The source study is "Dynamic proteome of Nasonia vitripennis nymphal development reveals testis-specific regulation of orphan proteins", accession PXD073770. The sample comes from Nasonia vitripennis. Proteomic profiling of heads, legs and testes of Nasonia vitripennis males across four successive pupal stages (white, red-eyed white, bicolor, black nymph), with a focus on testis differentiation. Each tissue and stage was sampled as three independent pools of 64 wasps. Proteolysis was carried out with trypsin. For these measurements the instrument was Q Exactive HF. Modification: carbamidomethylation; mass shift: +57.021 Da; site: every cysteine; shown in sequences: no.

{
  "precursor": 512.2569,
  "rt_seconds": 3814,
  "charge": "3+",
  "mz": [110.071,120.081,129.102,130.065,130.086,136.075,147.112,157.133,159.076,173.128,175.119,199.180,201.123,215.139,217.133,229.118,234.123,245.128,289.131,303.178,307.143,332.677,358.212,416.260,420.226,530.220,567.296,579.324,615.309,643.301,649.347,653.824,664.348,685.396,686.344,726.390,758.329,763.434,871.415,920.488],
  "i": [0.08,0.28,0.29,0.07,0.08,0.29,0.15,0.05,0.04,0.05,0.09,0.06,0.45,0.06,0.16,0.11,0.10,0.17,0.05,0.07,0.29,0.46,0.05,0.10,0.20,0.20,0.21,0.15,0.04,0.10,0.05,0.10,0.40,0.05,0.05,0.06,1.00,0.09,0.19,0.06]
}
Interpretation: DIEREDIPFICK
Confidence in the match: 0.99
Modifications: only the fixed ones
Explained intensity: 76%
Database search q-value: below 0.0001
From protein: T-complex protein 1 subunit delta (100118805, A0A7M7G3I7)
Protein positions: 318-329
Protein's organism: Nasonia vitripennis
Precursor neutral mass: 1533.749 Da
Stretches of unproven order: D1-I2, E3-E5
Peaks accounted for: Imm-F at 120.081 | y1-18 at 129.102 | y1-17 at 130.086 | y1 at 147.112 | a2 at 201.123 | internal PF-28 at 217.133 | b2 at 229.118 | internal PF at 245.128 | y2-18 at 289.131 | y2 at 307.143 | y5^2 at 332.677 | internal IPF at 358.212 | y3 at 420.226 | internal ERED at 530.220 | y4 at 567.296 | a5 at 615.309 | b5 at 643.301 | y10^2 at 653.824 | y5 at 664.348 | b6 at 758.329 | b7 at 871.415